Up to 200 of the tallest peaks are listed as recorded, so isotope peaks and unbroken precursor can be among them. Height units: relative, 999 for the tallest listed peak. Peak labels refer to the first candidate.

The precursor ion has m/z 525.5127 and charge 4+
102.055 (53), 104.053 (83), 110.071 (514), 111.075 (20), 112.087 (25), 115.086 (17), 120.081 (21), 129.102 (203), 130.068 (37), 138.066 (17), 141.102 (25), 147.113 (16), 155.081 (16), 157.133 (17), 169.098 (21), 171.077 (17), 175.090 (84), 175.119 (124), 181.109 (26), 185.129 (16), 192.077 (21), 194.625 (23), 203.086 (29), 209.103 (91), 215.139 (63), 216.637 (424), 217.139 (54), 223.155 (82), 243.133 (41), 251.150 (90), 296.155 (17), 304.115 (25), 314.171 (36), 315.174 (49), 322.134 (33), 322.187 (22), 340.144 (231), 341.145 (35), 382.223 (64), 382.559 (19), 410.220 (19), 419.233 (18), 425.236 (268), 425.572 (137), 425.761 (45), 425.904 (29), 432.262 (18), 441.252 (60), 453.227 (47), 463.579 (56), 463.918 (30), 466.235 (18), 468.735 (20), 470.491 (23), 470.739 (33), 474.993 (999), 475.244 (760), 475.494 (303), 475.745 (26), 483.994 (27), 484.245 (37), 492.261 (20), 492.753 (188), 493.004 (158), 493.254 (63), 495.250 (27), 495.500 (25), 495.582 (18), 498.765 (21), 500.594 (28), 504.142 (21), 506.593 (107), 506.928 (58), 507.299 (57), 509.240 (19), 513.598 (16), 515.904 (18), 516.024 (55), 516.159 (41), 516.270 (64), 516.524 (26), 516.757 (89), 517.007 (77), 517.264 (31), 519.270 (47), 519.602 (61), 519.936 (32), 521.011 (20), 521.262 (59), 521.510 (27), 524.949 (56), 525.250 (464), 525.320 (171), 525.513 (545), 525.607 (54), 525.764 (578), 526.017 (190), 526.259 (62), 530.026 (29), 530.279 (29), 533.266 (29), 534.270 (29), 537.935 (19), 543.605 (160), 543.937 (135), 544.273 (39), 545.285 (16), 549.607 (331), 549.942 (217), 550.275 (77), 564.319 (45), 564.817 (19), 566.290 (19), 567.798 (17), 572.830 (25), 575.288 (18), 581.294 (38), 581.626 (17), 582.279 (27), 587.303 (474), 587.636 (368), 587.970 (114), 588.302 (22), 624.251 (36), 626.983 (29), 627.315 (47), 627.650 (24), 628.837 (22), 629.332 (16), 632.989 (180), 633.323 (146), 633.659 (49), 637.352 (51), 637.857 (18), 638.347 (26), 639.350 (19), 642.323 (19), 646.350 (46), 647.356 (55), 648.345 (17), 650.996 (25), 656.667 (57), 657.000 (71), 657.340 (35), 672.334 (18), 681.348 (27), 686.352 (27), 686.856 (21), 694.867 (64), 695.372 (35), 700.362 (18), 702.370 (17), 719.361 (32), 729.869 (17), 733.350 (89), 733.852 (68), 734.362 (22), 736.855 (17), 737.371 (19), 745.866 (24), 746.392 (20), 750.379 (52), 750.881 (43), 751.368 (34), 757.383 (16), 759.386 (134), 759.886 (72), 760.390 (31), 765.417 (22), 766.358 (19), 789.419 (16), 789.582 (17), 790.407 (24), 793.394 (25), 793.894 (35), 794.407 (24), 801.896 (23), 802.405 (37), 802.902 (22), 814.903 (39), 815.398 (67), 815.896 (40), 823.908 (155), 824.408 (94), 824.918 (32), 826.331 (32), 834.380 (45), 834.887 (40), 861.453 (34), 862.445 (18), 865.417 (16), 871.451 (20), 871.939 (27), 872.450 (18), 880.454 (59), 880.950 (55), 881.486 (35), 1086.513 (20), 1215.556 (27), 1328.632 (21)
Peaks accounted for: immonium E (102.06); immonium M (104.05); immonium H (110.07); immonium H iso1 (111.08); immonium R-NH3 (112.09); a2 (175.09); y1 (175.12); internal AH-CO (181.11); b2 (203.09); internal AH (209.10); internal LE-CO (215.14); y3 2+ (216.64); y3 2+ iso1 (217.14); internal HL-CO (223.16); internal LE (243.13); internal HL (251.15); b3-H2O (322.13); internal AHL (322.19); b3 (340.14); b3 iso1 (341.15); y9 3+ (382.22); y9 3+ iso1 (382.56); y10 3+ (425.24); y10 3+ iso1 (425.57); y10 3+ iso2 (425.90); b4 (453.23); y11 3+ (463.58); y11 3+ iso1 (463.92); y15 4+ (474.99); y15 4+ iso1 (475.24); y15 4+ iso2 (475.49); y15 4+ iso3 (475.75); y16 4+ (492.75); y16 4+ iso1 (493.00); y16 4+ iso2 (493.25); y12 3+ (506.59); y12 3+ iso1 (506.93); y8-NH3 2+ (507.30); precursor-H2O 4+ (521.01); precursor 4+ (525.51); precursor 4+ iso1 (525.76); precursor 4+ iso2 (526.02); y13 3+ (549.61); y13 3+ iso1 (549.94); y13 3+ iso2 (550.28); y9-NH3 2+ (564.32); y9-NH3 2+ iso1 (564.82); y9 2+ (572.83); y14 3+ (587.30); y14 3+ iso1 (587.64); y14 3+ iso2 (587.97); y14 3+ iso3 (588.30); y10-NH3 2+ (628.84); y15 3+ (632.99); y15 3+ iso1 (633.32); y15 3+ iso2 (633.66); y10 2+ (637.35); y10 2+ iso1 (637.86); y16 3+ (656.67); y16 3+ iso1 (657.00); y16 3+ iso2 (657.34); y11-NH3 2+ (686.35); y11-NH3 2+ iso1 (686.86); y11 2+ (694.87); y11 2+ iso1 (695.37); y12-H2O 2+ (750.38); y12-H2O 2+ iso1 (750.88); y12 2+ (759.39); y12 2+ iso1 (759.89); y12 2+ iso2 (760.39); y13-H2O 2+ (814.90); y13-NH3 2+ (815.40); y13-NH3 2+ iso1 (815.90); y13 2+ (823.91); y13 2+ iso1 (824.41); b14 2+ (834.38); b14 2+ iso1 (834.89); y14-H2O 2+ (871.45); y14-NH3 2+ (871.94); y14 2+ (880.45); y14 2+ iso1 (880.95)
Likeliest peptide: MAHLEEDENTRVLETRR 0.99
Formula: C85H143N29O31S
Monoisotopic mass: 2098.0225 Da
Error: -0.4 ppm
Explained intensity: 70%
Backbone bonds with an ion: 10 of 16
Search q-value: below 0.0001
Observed mass: 2098.022 Da
Order not shown by the fragments: N9-E14, T15-R16

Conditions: The sample was obtained from Akkermansia muciniphila ATCC BAA-835. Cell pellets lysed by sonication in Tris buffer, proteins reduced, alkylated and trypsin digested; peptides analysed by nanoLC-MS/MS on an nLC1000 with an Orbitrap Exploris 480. Conditions of this sample: strain: MucT (ATCC BAA-835); material: cells; medium: basal medium; treatment: vehicle control; time: 21 h. Enzyme used for proteolysis: trypsin. Spectra were acquired by HCD fragmentation; the instrument was Orbitrap Exploris 480.